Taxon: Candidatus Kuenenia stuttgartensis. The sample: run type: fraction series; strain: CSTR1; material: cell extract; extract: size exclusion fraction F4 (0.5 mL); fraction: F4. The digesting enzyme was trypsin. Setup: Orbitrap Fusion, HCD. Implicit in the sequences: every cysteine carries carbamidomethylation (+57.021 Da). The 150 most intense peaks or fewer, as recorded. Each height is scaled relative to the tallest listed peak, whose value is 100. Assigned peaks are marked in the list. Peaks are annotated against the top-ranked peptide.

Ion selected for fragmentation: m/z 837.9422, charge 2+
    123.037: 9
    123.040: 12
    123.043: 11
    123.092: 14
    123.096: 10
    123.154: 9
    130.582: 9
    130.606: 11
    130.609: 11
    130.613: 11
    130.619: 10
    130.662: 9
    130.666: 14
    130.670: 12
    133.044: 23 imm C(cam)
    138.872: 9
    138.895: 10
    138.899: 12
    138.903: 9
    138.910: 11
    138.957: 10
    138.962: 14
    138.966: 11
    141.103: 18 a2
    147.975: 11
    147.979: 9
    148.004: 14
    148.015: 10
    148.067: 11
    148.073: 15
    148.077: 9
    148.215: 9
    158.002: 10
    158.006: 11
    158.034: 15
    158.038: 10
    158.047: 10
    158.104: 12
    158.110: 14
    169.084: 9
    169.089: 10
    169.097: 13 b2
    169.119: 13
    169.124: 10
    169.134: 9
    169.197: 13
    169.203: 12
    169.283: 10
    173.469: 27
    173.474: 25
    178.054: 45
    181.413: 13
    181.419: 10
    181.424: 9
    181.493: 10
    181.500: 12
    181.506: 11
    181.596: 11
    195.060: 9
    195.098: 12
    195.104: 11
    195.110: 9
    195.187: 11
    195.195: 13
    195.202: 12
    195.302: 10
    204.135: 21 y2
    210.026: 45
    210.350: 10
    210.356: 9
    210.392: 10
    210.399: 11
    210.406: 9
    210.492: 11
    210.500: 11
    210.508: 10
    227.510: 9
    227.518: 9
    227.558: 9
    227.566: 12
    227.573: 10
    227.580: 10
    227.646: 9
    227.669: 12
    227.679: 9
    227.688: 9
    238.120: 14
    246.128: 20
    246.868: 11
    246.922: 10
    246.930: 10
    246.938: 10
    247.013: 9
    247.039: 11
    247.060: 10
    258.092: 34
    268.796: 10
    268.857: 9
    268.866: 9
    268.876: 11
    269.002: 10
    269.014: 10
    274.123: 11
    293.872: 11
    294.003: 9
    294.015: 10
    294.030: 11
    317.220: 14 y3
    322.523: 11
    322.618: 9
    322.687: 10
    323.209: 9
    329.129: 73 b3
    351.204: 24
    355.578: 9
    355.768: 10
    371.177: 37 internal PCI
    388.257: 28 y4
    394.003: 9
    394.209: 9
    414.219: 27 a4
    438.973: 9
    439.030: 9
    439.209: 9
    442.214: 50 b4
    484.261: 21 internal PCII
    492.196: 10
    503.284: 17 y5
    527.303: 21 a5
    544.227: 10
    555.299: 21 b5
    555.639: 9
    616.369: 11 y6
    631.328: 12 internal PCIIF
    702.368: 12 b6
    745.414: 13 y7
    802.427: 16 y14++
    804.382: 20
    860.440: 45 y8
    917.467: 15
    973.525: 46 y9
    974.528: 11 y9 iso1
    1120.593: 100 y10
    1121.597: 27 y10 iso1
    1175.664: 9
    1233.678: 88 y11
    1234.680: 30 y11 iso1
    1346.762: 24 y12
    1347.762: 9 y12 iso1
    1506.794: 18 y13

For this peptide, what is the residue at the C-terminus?
Lysine (K)

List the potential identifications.
APCIIFIDELDALGK
Confidence: almost certain

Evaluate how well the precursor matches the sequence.
Error in ppm: 0.0 (calculated m/z 837.9422).

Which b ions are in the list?
b2, b3, b4, b5 and b6.